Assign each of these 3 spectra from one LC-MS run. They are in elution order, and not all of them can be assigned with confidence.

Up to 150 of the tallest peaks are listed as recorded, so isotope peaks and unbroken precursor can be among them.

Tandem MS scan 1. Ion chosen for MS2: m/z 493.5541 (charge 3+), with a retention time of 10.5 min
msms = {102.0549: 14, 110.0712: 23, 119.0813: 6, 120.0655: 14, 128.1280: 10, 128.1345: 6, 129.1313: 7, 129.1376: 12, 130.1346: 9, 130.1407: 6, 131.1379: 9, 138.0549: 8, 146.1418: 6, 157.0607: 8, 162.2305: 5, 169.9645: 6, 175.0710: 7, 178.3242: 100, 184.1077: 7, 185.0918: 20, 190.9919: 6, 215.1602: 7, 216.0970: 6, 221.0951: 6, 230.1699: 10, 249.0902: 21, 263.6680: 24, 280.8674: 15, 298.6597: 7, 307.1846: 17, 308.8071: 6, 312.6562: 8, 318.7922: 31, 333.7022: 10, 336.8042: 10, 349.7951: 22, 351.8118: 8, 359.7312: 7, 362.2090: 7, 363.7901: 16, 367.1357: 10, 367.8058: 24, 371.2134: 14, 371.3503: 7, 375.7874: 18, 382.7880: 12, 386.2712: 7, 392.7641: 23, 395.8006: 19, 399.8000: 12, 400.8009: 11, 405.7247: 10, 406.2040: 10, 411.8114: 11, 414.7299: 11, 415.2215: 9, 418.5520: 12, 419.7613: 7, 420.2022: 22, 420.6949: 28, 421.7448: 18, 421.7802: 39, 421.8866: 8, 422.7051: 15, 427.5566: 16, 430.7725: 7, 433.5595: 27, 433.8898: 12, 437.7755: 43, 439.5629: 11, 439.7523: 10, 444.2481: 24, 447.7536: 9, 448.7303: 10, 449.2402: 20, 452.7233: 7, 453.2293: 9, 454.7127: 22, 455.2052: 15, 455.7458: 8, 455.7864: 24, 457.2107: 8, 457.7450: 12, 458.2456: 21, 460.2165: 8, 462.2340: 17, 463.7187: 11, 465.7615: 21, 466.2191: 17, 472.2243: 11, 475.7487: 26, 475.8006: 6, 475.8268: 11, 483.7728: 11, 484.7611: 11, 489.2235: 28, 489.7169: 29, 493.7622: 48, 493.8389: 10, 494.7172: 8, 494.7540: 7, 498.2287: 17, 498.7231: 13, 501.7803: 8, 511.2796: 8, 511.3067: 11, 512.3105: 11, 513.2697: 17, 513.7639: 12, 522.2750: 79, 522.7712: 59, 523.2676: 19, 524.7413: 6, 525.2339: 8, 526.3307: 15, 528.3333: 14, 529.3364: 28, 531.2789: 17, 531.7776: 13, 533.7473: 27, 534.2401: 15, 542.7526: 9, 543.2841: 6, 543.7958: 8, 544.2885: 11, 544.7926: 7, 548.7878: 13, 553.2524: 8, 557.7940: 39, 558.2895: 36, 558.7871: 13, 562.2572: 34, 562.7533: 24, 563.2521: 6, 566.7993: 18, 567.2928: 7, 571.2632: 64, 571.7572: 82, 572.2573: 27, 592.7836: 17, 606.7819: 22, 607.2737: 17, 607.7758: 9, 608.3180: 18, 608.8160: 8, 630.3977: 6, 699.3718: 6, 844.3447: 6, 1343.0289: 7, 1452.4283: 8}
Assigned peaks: 120.0655 (y1 +T) | 386.2712 (b1 +(+229.16)-R) | 312.6562 (b3^2 +AS(+79.97)) | 420.2022 (b5^2 +SQ) | 463.7187 (b6^2 +S) | 542.7526 (b8^2 +SA) | 571.2632 (b9^2 +G) | 606.7819 (b10^2 +A) | 102.0549 (y1-18) | 249.0902 (y2-18) | 526.3307 (b3-98) | 607.2737 (b3-17) | 263.6680 (b3-98^2) | 307.1846 (b4-98^2) | 371.2134 (b5-98^2) | 414.7299 (b6-98^2) | 454.7127 (b6-18^2) | 455.2052 (b6-17^2) | 458.2456 (b7-98^2) | 498.2287 (b7-18^2) | 498.7231 (b7-17^2) | 533.7473 (b8-18^2) | 534.2401 (b8-17^2) | 522.2750 (b9-98^2) | 562.2572 (b9-18^2) | 557.7940 (b10-98^2) | 472.2243 (precursor-64^3) | 216.0970 (int. SAG) | 230.1699 (tag ion) | 128.1280 (reporter ion) | 128.1345 (reporter ion) | 129.1313 (reporter ion) | 129.1376 (reporter ion) | 130.1346 (reporter ion) | 130.1407 (reporter ion) | 131.1379 (reporter ion)
Peptide call: (+229.16)-RAS(+79.97)SQSSAGAM(+15.99)T
Chance of being right: 95%
Chemical formula: C51[13C]4H97N17[15N]O25PS | Calculated mass: 1477.6435 Da | Error: -2.1 ppm | Neutral mass: 1477.640 Da

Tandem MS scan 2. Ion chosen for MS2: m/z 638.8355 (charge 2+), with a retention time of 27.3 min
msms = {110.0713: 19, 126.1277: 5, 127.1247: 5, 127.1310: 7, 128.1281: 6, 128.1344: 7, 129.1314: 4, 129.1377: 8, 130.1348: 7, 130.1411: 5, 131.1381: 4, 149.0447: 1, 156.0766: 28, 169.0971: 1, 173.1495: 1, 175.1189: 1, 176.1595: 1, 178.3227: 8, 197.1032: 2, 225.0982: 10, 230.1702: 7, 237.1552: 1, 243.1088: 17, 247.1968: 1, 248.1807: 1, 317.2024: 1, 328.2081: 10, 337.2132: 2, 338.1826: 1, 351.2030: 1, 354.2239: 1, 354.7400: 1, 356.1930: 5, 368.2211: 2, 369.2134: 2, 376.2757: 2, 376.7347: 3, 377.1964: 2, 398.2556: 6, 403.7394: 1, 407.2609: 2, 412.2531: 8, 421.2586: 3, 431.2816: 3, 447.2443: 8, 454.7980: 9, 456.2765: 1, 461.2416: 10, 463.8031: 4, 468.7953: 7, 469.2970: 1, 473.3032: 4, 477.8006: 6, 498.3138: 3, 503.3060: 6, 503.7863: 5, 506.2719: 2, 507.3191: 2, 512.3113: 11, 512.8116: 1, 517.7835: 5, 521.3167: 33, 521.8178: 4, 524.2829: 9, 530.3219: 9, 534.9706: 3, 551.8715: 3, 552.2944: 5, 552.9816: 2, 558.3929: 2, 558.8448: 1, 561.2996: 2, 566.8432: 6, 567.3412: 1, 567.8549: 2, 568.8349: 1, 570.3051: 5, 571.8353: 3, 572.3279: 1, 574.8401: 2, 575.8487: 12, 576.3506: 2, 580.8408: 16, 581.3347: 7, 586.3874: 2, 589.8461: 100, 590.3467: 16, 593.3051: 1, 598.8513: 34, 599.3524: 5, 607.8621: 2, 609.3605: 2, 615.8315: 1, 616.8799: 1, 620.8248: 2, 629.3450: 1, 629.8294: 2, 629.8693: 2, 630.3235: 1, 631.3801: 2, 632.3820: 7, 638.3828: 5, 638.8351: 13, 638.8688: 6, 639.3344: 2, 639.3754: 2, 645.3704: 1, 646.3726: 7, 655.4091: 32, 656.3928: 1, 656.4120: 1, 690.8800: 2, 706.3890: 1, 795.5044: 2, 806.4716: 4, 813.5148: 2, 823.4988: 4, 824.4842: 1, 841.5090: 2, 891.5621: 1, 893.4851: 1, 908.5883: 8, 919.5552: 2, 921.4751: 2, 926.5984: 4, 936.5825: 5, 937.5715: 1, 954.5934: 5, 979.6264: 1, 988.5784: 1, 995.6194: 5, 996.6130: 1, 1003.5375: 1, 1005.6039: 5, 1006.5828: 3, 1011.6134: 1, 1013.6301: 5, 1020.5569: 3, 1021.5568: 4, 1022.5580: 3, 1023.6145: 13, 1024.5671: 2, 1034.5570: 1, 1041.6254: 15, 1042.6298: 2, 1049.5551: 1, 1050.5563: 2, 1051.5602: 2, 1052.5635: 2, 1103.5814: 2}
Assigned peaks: 156.0766 (y1 +H) | 243.1088 (y2 +S) | 356.1930 (y3 +L) | 524.2829 (y5 +PA) | 317.2024 (b1 +(+229.16)-S) | 473.3032 (b2 +R) | 586.3874 (b3 +L) | 377.1964 (b4^2 +S(+79.97)) | 921.4751 (b6 +PA) | 461.2416 (b6^2) | 1034.5570 (b7 +L) | 517.7835 (b7^2) | 561.2996 (b8^2 +S) | 225.0982 (y2-18) | 338.1826 (y3-18) | 506.2719 (y5-18) | 593.3051 (y6-98) | 706.3890 (y7-98) | 456.2765 (b2-17) | 655.4091 (b4-98) | 328.2081 (b4-98^2) | 376.7347 (b5-98^2) | 823.4988 (b6-98) | 412.2531 (b6-98^2) | 936.5825 (b7-98) | 468.7953 (b7-98^2) | 1023.6145 (b8-98) | 1103.5814 (b8-18) | 512.3113 (b8-98^2) | 552.2944 (b8-18^2) | 558.3929 (a3) | 893.4851 (a6) | 589.8461 (precursor-98^2) | 629.8294 (precursor-18^2) | 630.3235 (precursor-17^2) | 638.8351 (precursor^2) | 169.0971 (int. PA) | 369.2134 (int. PALS) | 110.0713 (imm H) | 230.1702 (tag ion) | 126.1277 (reporter ion) | 127.1247 (reporter ion) | 127.1310 (reporter ion) | 128.1281 (reporter ion) | 128.1344 (reporter ion) | 129.1314 (reporter ion) | 129.1377 (reporter ion) | 130.1348 (reporter ion) | 130.1411 (reporter ion) | 131.1381 (reporter ion) | 469.2970 (b7-98^2 13C) | 512.8116 (b8-98^2 13C) | 590.3467 (precursor-98^2 13C) | 639.3344 (precursor^2 13C) | 656.4120 (b4-98 13C)
Peptide call: (+229.16)-SRLS(+79.97)PALSH
Chance of being right: 99%
Chemical formula: C49[13C]4H91N15[15N]O18P | Calculated mass: 1275.6539 Da | Error: +2.0 ppm | Neutral mass: 1275.656 Da

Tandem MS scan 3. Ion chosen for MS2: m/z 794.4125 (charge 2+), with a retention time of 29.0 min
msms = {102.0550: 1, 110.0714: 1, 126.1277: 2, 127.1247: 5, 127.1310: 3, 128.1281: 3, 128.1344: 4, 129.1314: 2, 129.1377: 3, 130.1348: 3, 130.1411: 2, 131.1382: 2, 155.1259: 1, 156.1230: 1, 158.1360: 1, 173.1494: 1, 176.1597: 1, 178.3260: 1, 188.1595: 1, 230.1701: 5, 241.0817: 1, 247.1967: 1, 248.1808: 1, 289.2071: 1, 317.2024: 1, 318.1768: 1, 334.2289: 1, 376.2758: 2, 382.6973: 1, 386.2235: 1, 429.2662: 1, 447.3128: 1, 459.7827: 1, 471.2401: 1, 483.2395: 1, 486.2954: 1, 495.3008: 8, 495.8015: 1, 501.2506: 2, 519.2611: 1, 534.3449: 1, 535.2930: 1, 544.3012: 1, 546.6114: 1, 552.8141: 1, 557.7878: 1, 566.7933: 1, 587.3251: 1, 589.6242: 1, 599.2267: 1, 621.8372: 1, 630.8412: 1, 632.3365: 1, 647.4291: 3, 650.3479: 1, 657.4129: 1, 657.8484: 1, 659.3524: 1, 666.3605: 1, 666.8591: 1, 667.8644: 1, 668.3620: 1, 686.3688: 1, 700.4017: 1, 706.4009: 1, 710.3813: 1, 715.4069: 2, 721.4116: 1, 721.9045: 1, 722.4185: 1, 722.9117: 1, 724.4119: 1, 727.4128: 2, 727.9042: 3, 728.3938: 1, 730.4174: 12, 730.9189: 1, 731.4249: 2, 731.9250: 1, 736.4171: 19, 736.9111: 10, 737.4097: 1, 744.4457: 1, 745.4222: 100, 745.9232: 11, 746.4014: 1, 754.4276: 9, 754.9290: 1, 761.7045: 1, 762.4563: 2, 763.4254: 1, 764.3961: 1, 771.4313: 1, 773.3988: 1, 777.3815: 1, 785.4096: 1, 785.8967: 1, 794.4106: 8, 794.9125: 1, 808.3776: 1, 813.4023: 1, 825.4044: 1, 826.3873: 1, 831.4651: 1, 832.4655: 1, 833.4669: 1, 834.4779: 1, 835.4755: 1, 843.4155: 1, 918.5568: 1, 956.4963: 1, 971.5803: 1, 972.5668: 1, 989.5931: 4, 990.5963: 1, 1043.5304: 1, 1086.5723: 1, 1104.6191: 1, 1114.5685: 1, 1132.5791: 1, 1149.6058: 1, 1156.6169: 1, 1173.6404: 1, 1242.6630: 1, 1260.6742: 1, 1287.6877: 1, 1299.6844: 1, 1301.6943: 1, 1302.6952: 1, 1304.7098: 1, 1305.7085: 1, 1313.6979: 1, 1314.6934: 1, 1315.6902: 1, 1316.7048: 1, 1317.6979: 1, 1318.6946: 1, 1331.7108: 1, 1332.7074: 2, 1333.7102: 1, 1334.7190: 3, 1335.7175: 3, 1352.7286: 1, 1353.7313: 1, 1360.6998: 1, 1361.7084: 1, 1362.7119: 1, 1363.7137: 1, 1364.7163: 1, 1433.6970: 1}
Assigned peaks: 376.2758 (y1 +K(+229.16)) | 447.3128 (y2 +A) | 534.3449 (y3 +S) | 647.4291 (y4 +L) | 762.4563 (y5 +D) | 918.5568 (y6 +R) | 459.7827 (y6^2) | 989.5931 (y7 +A) | 495.3008 (y7^2) | 1104.6191 (y8 +D) | 552.8141 (y8^2) | 599.2267 (b3 +(+229.16)-S(+79.97)SD) | 744.4457 (y5-18) | 971.5803 (y7-18) | 972.5668 (y7-17) | 486.2954 (y7-18^2) | 544.3012 (y8-17^2) | 1173.6404 (y9-18) | 587.3251 (y9-18^2) | 386.2235 (b2-98) | 501.2506 (b3-98) | 728.3938 (b5-98) | 843.4155 (b6-98) | 956.4963 (b7-98) | 1043.5304 (b8-98) | 1114.5685 (b9-98) | 557.7878 (b9-98^2) | 745.4222 (precursor-98^2) | 785.4096 (precursor-18^2) | 785.8967 (precursor-17^2) | 794.4106 (precursor^2) | 230.1701 (tag ion) | 126.1277 (reporter ion) | 127.1247 (reporter ion) | 127.1310 (reporter ion) | 128.1281 (reporter ion) | 128.1344 (reporter ion) | 129.1314 (reporter ion) | 129.1377 (reporter ion) | 130.1348 (reporter ion) | 130.1411 (reporter ion) | 131.1382 (reporter ion) | 495.8015 (y7^2 13C) | 745.9232 (precursor-98^2 13C) | 794.9125 (precursor^2 13C) | 990.5963 (y7 13C)
Peptide call: (+229.16)-S(+79.97)SDARDLSAK(+229.16)
Chance of being right: 65%
Could also be: (+229.16)-SS(+79.97)DARDLSAK(+229.16) (prob. 35%)
Neutral mass: 1586.810 Da

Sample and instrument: Sample from Mus musculus. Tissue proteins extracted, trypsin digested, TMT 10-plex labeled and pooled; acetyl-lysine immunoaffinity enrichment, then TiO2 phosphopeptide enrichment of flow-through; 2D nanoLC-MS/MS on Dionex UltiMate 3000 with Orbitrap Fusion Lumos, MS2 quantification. Conditions of this sample: strain: C57BL/6J; material: quadriceps muscle; extract: TiO2 phosphopeptide enrichment (acetyl-lysine flow-through); sex: male; mixed groups: young, aged, aged + Corylin, pooled reference. Enzyme: trypsin. Data were collected on Orbitrap Fusion Lumos.